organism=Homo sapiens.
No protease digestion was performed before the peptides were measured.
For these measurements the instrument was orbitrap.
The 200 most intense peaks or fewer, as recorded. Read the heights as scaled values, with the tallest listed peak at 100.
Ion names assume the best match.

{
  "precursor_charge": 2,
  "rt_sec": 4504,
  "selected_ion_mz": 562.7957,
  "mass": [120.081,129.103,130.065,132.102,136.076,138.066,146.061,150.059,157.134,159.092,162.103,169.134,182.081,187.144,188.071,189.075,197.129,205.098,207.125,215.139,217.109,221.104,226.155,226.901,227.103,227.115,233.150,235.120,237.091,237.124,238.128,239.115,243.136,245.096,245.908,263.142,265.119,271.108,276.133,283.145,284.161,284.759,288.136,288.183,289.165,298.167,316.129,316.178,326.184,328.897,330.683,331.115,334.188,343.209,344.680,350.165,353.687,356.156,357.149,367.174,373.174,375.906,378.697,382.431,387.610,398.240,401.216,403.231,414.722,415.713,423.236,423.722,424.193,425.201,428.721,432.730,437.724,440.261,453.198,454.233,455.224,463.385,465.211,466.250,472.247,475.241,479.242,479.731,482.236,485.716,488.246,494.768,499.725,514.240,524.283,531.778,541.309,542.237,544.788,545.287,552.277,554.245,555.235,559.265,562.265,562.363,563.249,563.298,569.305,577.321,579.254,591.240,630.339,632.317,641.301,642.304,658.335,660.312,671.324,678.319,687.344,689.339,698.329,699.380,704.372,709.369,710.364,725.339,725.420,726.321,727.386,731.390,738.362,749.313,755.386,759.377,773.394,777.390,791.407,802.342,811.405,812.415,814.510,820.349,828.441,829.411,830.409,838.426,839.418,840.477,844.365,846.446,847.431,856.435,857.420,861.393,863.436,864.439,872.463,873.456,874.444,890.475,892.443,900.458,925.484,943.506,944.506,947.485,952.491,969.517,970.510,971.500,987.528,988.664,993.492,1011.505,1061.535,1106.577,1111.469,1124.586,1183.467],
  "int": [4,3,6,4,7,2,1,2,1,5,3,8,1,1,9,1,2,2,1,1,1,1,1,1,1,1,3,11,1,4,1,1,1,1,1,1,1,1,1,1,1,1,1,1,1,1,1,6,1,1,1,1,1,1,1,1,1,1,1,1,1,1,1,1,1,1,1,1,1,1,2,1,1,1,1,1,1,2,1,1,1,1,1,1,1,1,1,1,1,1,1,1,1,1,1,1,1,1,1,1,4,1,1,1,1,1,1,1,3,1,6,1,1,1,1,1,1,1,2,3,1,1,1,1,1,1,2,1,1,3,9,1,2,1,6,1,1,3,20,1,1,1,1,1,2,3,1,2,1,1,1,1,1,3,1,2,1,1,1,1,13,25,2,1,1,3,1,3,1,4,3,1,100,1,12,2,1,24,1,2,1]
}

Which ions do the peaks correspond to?
132.102 is y1, 159.092 is imm(W), 169.134 is int. PV-CO, 197.129 is int. PV, 207.125 is a2, 215.139 is y2-H2O, 217.109 is b2-H2O, 233.150 is y2, 235.120 is b2, 284.161 is int. PVS, 288.136 is int. WT, 289.165 is b5++, 316.129 is int. EW, 316.178 is b3-H2O, 334.188 is b3, 343.209 is int. VSR, 344.680 is b6-H2O++, 353.687 is b6++, 401.216 is y3-H2O, 437.724 is b7-H2O++, 440.261 is int. PVSR, 488.246 is b8-H2O++, 559.265 is int. SREW, 569.305 is int. PVSRE, 577.321 is b5, 687.344 is y5-NH3, 689.339 is b6-NH3, 704.372 is y5, 755.386 is int. PVSREW, 773.394 is y6-H2O, 791.407 is y6, 872.463 is y7-H2O, 873.456 is y7-NH3, 890.475 is y7, 892.443 is b7, 969.517 is y8-H2O, 987.528 is y8, 993.492 is b8, 1124.586 is precursor

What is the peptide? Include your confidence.
HPVSREWTL (almost certain, 99%)

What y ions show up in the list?
y1, y2, y5, y6, y7 and y8.

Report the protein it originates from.
DNA replication licensing factor MCM2 (MCM2, P49736), residues 563 to 571.

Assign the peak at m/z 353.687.
The ion b6++ gives the peak at m/z 353.687; it corresponds to the first 6 residues (HPVSRE), charge 2+.